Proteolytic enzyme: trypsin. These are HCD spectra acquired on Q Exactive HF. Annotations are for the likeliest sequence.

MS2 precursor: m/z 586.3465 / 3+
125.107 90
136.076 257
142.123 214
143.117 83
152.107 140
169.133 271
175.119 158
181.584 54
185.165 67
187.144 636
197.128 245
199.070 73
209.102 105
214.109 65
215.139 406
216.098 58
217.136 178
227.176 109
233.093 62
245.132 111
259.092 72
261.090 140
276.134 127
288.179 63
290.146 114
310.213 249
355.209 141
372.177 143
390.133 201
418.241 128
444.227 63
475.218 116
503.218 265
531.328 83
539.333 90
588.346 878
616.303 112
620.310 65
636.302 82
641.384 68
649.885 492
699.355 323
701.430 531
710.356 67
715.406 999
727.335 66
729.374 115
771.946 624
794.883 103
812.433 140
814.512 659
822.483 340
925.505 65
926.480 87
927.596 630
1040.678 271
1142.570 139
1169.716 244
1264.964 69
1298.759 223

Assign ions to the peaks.
175.119	y1
290.146	y2
418.241	y3
531.328	y4
588.346	y5
701.430	y6
814.512	y7
927.596	y8
1040.678	y9
1169.716	y10
1298.759	y11
649.885	y11^2+
715.406	y12^2+
771.946	y13^2+
822.483	y14^2+
215.139	b2
197.128	b2-H2O
310.213	b3-H2O
925.505	b8-H2O
187.144	a2
217.136	int LM-CO
227.176	int IL
233.093	int ME-CO
245.132	int LM
259.092	int EE
261.090	int ME
372.177	int EEI
390.133	int MEE
475.218	int TLME
503.218	int LMEE

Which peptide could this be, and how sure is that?
1) LTLMEEILLLGLKDR (confidence 99%)

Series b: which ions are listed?
b2.

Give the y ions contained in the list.
y1, y2, y3, y4, y5, y6, y7, y8, y9, y10, y11, y12, y13 and y14.

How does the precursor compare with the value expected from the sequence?
The deviation from the calculated m/z of 586.3462 is +0.5 ppm.